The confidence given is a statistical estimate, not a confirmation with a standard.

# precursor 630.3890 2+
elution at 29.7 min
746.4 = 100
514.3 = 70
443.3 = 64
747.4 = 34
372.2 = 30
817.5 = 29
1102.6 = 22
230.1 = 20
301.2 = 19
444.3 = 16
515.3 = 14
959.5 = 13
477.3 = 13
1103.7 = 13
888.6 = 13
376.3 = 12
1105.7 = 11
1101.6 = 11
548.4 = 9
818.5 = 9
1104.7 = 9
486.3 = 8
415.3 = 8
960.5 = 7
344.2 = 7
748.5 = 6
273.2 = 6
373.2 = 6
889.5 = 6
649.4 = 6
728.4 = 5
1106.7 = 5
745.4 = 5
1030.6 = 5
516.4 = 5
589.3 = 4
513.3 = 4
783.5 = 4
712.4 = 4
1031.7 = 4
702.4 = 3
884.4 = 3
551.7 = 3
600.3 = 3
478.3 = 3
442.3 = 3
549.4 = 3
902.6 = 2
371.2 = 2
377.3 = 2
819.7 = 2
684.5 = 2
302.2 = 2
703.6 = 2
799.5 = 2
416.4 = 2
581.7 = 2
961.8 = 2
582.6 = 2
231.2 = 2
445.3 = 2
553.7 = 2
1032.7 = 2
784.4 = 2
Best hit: (+229.16)-AAAAPTATK(+229.16) [near certain, 99%]
Chemical formula: C50[13C]8H100N12[15N]2O16
Mass error: -1.3 ppm
Measured neutral mass: 1258.763 Da
Interpreted peaks: y5 at 746.4 | b4 at 514.3 | b3 at 443.3 | y5 13C at 747.4 | b2 at 372.2 | y6 at 817.5 | b1 at 301.2 | b3 13C at 444.3 | b4 13C at 515.3 | y8 at 959.5 | y2 at 477.3 | y7 at 888.6 | y1 at 376.3 | y3 at 548.4 | y6 13C at 818.5 | a4 at 486.3 | a3 at 415.3 | y8 13C at 960.5 | a2 at 344.2 | a1 at 273.2 | b2 13C at 373.2 | y7 13C at 889.5 | y4 at 649.4 | y5-H2O at 728.4 | b7 at 783.5 | b6 at 712.4 | b8 at 884.4 | y2 13C at 478.3 | y3 13C at 549.4 | y1 13C at 377.3 | a6 at 684.5 | y6-H2O at 799.5 | b7 13C at 784.4

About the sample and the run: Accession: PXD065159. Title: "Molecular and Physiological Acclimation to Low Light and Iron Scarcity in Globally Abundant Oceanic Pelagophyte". This one is from Pelagomonas calceolata. Sample details: strain: CCMP1756; material: cells; medium: Aquil synthetic seawater; mixed conditions: iron replete, deplete and resupply at high and low light, day and night, plus pooled reference; fraction: 9. Peptides were generated by digestion with trypsin. Fragmentation: CID; instrument: LTQ Orbitrap Velos. Fragment masses are of low resolution, good to about 0.5 m/z.